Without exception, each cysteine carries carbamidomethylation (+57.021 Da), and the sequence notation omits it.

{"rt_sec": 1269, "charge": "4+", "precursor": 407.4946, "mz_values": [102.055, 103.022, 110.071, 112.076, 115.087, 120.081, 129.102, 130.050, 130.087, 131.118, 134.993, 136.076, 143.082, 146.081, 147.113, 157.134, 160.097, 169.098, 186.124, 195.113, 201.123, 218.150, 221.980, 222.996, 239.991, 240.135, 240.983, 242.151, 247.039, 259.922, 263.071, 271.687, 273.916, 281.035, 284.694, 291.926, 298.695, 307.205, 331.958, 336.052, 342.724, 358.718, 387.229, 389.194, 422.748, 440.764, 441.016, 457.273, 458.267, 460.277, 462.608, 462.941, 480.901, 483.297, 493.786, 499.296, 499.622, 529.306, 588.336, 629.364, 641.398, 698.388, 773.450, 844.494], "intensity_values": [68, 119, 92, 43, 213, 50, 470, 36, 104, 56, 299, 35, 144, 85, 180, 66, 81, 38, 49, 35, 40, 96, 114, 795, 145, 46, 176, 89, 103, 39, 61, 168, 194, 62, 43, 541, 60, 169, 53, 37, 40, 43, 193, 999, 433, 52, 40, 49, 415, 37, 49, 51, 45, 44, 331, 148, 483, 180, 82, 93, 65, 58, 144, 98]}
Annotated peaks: 147.113 = y1 +K, 218.150 = y2 +A, 460.277 = y4 +EL, 588.336 = y5 +Q, 358.718 = y6++ +K, 773.450 = y7 +G, 387.229 = y7++, 844.494 = y8 +A, 422.748 = y8++, 458.267 = y9++ +A, 493.786 = y10++ +A, 529.306 = y11++ +A, 629.364 = y13++ +SL, 462.608 = y14+++ +K, 242.151 = b2 +LQ, 457.273 = b4 +KS, 641.398 = b6 +LA, 129.102 = y1-H2O, 130.087 = y1-NH3, 201.123 = y2-NH3, 102.055 = imm. E, 462.941 = y14+++ M+1
Peptide: LQKSLAAAAGKQELAK (confident)
Modified residues: none; Chemical formula: C71H127N21O22; Theoretical neutral mass: 1625.9465 Da; Precursor error: +1.7 ppm; Cleavages seen: 13 of 15; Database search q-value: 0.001; Protein's organism: Homo sapiens; Order not shown by the fragments: L1-Q2, E13-L14

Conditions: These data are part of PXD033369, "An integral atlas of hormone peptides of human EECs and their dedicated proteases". Sampled organism(s): Homo sapiens. Lysates: urea lysis, methanol/chloroform peptide extraction; supernatants acidified. Reduction/alkylation, Oasis HLB SPE. Nano-LC C18 (Poroshell 50 cm), 95 min gradient, Orbitrap Exploris 480 DDA, stepped HCD. Conditions of this sample: genotype: CPE knockout. Enzyme: none (no digestion step). These spectra were measured on Orbitrap Exploris 480.